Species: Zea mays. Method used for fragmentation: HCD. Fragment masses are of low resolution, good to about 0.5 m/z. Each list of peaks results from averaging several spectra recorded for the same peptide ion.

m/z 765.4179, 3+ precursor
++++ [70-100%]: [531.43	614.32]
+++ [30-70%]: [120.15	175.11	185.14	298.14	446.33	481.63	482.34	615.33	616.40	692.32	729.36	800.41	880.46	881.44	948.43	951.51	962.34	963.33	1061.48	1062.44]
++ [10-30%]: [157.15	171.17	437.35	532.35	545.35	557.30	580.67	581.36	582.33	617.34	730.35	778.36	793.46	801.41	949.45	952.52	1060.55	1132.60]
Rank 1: ALLIGGGIAN[Deamidated]FTDVASTFSGIIR [very high]
Monoisotopic mass: 2293.2318 Da
Intensity explained: 33%
Residues the ladder does not order: A1-L2, I4-I8, A9-V14, S19-I22
Fragment ions:
- 120.15: immonium F
- 157.15: a(2)
- 175.11: y(1)
- 185.14: b(2)
- 298.14: b(3)
- 545.35: y(5)
- 692.32: y(6)
- 793.46: y(7)
- 800.41: y(15)²⁺
- 880.46: y(8)
- 951.51: y(9)
- 952.52: y(9) iso1
- 1060.55: b(22)²⁺